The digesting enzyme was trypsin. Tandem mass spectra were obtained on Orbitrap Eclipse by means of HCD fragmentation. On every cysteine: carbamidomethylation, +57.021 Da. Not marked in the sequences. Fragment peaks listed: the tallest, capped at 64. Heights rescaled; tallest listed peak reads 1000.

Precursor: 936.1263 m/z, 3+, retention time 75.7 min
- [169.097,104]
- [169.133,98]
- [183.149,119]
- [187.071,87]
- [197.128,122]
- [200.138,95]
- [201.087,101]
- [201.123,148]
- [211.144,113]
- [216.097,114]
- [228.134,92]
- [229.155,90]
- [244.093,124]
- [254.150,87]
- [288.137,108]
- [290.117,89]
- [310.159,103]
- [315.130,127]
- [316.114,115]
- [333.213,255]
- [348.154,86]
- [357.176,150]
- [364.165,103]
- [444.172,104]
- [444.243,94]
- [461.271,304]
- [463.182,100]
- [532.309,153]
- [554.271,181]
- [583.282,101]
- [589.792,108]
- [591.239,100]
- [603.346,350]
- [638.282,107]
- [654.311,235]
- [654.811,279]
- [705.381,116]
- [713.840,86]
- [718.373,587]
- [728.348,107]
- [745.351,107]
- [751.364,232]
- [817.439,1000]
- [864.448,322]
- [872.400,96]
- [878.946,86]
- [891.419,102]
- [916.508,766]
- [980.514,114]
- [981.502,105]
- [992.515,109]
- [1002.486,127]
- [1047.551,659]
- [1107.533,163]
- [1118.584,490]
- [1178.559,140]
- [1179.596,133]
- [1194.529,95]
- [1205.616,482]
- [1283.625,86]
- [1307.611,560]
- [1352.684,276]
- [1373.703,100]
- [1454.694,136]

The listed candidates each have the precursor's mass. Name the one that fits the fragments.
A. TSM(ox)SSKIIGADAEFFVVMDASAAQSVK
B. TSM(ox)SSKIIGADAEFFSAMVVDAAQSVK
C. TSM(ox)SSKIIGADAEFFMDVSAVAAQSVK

B. Tally of matched b and y ions: 17 for A, 21 for B and 17 for C.

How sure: near certain
Annotated peaks: 187.07 int. AD, 201.09 int. AE, 216.10 int. QS, 229.16 y2-NH3, 244.09 int. GAD, 290.12 int. SAM, 315.13 int. GADA, 316.11 int. DAE, 333.21 y3, 348.15 int. AEF, 357.18 int. IGAD, 444.24 y4-NH3, 461.27 y4, 463.18 int. DAEF, 532.31 y5, 554.27 b11^2+, 589.79 b12^2+, 603.35 y6, 638.28 b6, 654.31 b13^2+, 654.81 b13^2+ isotope, 718.37 y7, 751.36 b7, 817.44 y8, 864.45 b8, 916.51 y9, 992.52 b10, 1047.55 y10, 1107.53 b11, 1118.58 y11, 1205.62 y12, 1307.61 b13, 1352.68 y13, 1454.69 b14